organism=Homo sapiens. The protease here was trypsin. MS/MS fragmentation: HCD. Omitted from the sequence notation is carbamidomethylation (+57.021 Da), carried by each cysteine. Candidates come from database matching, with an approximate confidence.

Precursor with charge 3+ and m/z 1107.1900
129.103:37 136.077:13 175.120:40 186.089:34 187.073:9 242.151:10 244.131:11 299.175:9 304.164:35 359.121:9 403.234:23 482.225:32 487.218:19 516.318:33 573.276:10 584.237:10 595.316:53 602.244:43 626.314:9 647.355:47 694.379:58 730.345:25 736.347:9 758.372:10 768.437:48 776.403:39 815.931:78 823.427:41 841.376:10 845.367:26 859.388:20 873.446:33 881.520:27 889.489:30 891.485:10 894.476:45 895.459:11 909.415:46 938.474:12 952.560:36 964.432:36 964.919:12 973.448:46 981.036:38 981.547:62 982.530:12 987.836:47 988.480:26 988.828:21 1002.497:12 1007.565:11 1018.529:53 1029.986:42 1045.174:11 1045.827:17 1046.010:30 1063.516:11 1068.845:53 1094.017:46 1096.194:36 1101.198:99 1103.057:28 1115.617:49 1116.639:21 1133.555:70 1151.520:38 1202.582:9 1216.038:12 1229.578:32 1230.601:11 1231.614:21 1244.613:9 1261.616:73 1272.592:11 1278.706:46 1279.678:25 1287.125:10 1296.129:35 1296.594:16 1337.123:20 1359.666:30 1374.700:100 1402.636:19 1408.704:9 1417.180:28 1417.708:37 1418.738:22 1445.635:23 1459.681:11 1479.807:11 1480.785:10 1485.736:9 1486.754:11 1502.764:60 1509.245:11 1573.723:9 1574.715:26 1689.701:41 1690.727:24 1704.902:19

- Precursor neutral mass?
  Neutral mass: 3318.548 Da; formula: (m/z − 1.00728) × 3.

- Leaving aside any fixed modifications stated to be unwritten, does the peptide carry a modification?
  No, there is none to report.

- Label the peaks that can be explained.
  m/z 175.120: y1 +R
m/z 304.164: y2 +E
m/z 403.234: y3 +V
m/z 516.318: y4 +L
m/z 647.355: y5 +M
m/z 776.403: y6 +E
m/z 889.489: y7 +L
m/z 1018.529: y8 +E
m/z 1133.555: y9 +D
m/z 1261.616: y10 +Q
m/z 1374.700: y11 +L
m/z 1502.764: y12 +Q
m/z 815.931: y13^2 +K
m/z 873.446: y14^2 +D
m/z 1002.497: y16^2 +EE
m/z 1046.010: y17^2 +S
m/z 1359.666: y22^2
m/z 1417.180: y23^2 +D
m/z 1045.174: y26^3 +GDK
m/z 187.073: b2 +DA
m/z 359.121: b4 +GD
m/z 487.218: b5 +K
m/z 602.244: b6 +D
m/z 730.345: b7 +K
m/z 859.388: b8 +E
m/z 1229.578: b11 +QEL
m/z 1445.635: b13 +SE
m/z 1574.715: b14 +E
m/z 1689.701: b15 +D
m/z 845.367: b15^2
m/z 909.415: b16^2 +K
m/z 973.448: b17^2 +Q
m/z 1029.986: b18^2 +L
m/z 1094.017: b19^2 +Q
m/z 1151.520: b20^2 +D
m/z 1216.038: b21^2 +E
m/z 1272.592: b22^2 +L
m/z 1337.123: b23^2 +E
m/z 1402.636: b24^2 +M
m/z 1244.613: y10-NH3
m/z 1485.736: y12-NH3
m/z 1287.125: y21-NH3^2
m/z 584.237: b6-H2O
m/z 841.376: b8-H2O
m/z 964.432: b17-H2O^2
m/z 964.919: b17-NH3^2
m/z 1101.198: p-H2O^3
m/z 242.151: internal-QL
m/z 244.131: internal-DK

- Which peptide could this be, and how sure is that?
  1. DAGDKDKEQELSEEDKQLQDELEMLVER (confidence 99%)